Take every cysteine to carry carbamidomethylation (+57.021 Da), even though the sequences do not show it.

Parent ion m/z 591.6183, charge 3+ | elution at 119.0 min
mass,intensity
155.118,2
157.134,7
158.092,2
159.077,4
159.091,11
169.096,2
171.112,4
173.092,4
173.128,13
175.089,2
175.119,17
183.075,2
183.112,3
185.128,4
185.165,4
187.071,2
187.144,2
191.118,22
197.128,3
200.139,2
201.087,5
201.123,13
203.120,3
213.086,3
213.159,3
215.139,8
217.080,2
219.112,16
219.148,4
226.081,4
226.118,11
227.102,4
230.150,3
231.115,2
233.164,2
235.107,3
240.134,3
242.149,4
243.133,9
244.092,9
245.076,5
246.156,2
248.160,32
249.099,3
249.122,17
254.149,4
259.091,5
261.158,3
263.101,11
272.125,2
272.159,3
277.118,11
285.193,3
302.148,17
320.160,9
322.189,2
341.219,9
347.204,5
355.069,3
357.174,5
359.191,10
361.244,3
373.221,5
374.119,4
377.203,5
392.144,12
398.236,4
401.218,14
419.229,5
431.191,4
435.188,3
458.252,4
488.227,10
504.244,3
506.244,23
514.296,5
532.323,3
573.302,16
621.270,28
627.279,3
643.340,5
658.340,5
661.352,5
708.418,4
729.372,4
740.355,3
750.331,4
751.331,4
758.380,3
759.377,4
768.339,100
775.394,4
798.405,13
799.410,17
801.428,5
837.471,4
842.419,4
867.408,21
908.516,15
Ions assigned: 768.339 y6; 248.160 y2; 621.270 y5; 506.244 y4; 191.118 a2; 867.408 y7; 302.148 b3-H2O; 219.112 b2; 401.218 b4-H2O; 201.123 internal TV; 173.128 internal TV-CO; 392.144 internal FDE; 263.101 internal FD; 359.191 y3-H2O; 243.133 internal IE; 320.160 b3; 244.092 internal EN; 215.139 internal IE-CO; 259.091 internal EE; 643.340 b6-H2O; 377.203 y3; 245.076 internal DE; 514.296 b5-H2O; 357.174 internal IEN; 419.229 b4; 661.352 b6; 254.149 internal ATV-H2O; 374.119 internal DEE; 750.331 y6-H2O; 775.394 b7; 173.092 internal AT; 185.165 internal VI-CO; 226.081 internal EN-H2O; 235.107 internal FD-CO; 230.150 y2-H2O; 213.159 internal VI; 203.120 internal MV-CO; 183.112 internal TV-H2O; 272.159 internal ATV; 217.080 internal DE-CO; 231.115 internal MV
Best hit: FATVIENMVFDEETK, 99%
Mods: none
Calculated monoisotopic mass: 1771.8339 Da
Backbone bonds with an ion: 11 of 14
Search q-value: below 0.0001
Protein match: Phosphoenolpyruvate carboxykinase (ATP) (pckA, Q5LVJ2)
Location: 296-310
Taxon: Ruegeria pomeroyi
Residues the ladder does not order: F1-A2, I5-E6, T14-K15

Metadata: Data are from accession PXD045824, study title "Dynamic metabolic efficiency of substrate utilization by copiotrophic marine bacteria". Species listed for the study: Alteromonas macleodii and Ruegeria pomeroyi DSS-3. The sample: strain: DSS-3; material: cells; medium: acetate. Proteolytic enzyme: trypsin. The mass spectrometer used for acquisition was Orbitrap Fusion.